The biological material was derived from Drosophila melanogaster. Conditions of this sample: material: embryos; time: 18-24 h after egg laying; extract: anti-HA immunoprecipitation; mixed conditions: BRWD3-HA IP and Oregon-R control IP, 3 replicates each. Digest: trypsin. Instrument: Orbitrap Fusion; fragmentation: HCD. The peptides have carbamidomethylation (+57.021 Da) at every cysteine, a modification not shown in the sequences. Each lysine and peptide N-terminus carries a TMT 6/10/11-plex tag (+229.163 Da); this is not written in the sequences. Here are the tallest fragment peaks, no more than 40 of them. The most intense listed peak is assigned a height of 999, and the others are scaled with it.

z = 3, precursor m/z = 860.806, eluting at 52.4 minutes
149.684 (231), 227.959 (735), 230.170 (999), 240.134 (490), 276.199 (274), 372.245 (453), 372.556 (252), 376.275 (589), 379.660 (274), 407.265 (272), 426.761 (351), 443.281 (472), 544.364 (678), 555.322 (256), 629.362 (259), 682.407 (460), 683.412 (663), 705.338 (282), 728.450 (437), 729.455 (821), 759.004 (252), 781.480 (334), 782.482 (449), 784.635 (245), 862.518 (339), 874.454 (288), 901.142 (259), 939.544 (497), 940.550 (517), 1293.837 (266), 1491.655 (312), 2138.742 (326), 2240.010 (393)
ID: AAAPAAVASPAAAATSADASPSPAK
Confidence in the match: fairly high, 90%
Other candidates: none found
Modified residues: only the fixed ones; Calculated monoisotopic mass: 2579.3961 Da; Bonds covered: 8 of 24; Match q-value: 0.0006; Measured neutral mass: 2579.396 Da
Annotated peaks: 230.17 is intact tag; 240.13 is internal AAP; 372.25 is b2; 376.28 is y1; 443.28 is b3; 544.36 is y3; 682.41 is b6; 728.45 is y5; 781.48 is b7; 939.54 is b9; 940.55 is b9 13C